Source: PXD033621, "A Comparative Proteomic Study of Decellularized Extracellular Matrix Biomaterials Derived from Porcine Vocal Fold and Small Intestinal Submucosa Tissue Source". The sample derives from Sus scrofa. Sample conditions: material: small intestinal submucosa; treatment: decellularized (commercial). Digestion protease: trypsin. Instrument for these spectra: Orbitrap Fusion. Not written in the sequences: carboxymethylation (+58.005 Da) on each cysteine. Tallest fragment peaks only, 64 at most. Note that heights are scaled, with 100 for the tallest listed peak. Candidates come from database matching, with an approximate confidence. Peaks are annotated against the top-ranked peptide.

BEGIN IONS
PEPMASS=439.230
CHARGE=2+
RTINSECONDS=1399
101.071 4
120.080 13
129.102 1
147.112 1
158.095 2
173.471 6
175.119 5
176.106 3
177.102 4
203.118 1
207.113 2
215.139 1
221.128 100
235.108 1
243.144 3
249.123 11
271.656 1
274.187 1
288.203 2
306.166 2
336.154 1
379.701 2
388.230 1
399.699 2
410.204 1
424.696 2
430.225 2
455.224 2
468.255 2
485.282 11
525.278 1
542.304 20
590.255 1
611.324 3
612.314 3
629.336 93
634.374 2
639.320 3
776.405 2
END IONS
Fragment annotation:
ion	m/z
y1	175.119
y2	274.187
y3	388.230
y4	485.282
y4++	243.144
y5	542.304
y5++	271.656
y6	629.336
y7	776.405
b2	249.123
b3	336.154
y4-NH3	468.255
y5-NH3	525.278
y6-H2O	611.324
y6-NH3	612.314
y6-H2O++	306.166
y7-H2O++	379.701
a2	221.128
prec-H2O++	430.225
int. FS-CO	207.113
int. FS	235.108
immonium F	120.080
Call: TFSGPNVR [99%]
Monoisotopic mass: 876.4454 Da
Intensity explained: 88%
Bond coverage: 7 of 7
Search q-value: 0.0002